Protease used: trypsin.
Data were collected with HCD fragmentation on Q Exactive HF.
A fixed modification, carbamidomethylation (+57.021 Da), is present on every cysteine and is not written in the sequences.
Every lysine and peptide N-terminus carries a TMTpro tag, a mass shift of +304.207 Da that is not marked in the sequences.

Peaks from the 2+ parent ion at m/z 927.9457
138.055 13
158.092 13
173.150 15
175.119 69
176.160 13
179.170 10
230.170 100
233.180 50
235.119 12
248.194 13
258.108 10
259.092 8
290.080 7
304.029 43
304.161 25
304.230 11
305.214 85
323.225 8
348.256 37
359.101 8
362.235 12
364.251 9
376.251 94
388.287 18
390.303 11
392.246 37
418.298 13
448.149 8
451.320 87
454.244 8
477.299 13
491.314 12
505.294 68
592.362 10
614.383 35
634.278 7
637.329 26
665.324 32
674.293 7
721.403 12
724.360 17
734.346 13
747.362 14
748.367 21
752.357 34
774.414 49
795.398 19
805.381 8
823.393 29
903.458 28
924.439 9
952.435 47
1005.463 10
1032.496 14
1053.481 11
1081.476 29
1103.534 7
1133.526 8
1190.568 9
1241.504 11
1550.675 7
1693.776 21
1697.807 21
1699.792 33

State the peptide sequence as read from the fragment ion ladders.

The precursor appears at m/z 927.9457 with charge 2+; its neutral mass is 1853.877 Da.

y ladder, starting at 19.018 for water plus a proton, read from the C-terminus:
y1 451.320: +432.302 = K(+304.21)
y2 614.383: +163.063 = Y
y3 774.414: +160.031 = C(+57.02)
y4 903.458: +129.044 = E
y5 1032.496: +129.038 = E
y6 1103.534: +71.038 = A
y7 1190.568: +87.034 = S
From the last y ion up to MH+: 664.32 = an open gap

Beginning at a proton (1.007), read the b ions from the N-terminus:
b1 376.251: +375.244 = A with the terminal +304.21
b2 505.294: +129.043 = E
b3 665.324: +160.030 = C(+57.02)
b4 752.357: +87.033 = S
b5 823.393: +71.036 = A
b6 952.435: +129.042 = E
b7 1081.476: +129.041 = E
b8 1241.504: +160.028 = C(+57.02)
From the end of the b ladder to the whole peptide (MH+, less water): 595.37 = a gap, perhaps K(+304.21) + Y

With a calculated mass of 1853.878 Da, AECSAEECYK is the matched peptide.

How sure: 0.99
Peaks accounted for:
376.251 → b1
451.320 → y1
305.214 → intact tag
505.294 → b2
774.414 → y3
952.435 → b6
348.256 → a1
614.383 → y2
752.357 → b4
665.324 → b3
823.393 → b5
1081.476 → b7
903.458 → y4
637.329 → a3
795.398 → a5
724.360 → a4
1032.496 → y5
477.299 → a2
734.346 → b4-H2O
1053.481 → a7
1241.504 → b8
924.439 → a6
1190.568 → y7
259.092 → internal EE
805.381 → b5-H2O
448.149 → internal ECSA
290.080 → internal EC
1103.534 → y6
Apparently also in the isolation window: SVTEQGAELSNEER (2+, m/z 926.96): y1 175.119, y2 304.161, b2 491.314, b3 592.362, y5 634.278, b4 721.403, y6 747.362